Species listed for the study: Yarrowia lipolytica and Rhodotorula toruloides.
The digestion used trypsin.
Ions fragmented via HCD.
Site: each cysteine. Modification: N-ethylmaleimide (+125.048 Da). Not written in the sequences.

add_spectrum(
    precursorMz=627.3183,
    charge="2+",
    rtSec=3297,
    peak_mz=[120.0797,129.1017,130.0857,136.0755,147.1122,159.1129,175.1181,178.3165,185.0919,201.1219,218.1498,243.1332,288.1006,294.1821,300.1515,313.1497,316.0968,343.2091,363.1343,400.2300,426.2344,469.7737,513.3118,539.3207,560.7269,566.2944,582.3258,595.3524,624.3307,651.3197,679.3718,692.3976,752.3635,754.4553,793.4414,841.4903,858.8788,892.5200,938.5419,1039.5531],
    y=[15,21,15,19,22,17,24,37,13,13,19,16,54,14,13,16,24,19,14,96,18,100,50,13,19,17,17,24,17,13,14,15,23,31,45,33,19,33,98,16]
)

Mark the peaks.
mz,ion
175.1181,y1
185.0919,internal SP
288.1006,a2
313.1497,internal PSQ
316.0968,b2
343.2091,y3
400.2300,y4
426.2344,internal PSQL
469.7737,y9++
513.3118,y5
539.3207,internal PSQLI
754.4553,y7
841.4903,y8
938.5419,y9

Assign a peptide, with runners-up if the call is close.
CSPSQLIGPAR [99%]
Probably mixed in: TNM[+15.9949]VTFVEGLK (2+), giving y1 147.1122, b3 363.1343, y6 692.3976, y7 793.4414, y9 1039.5531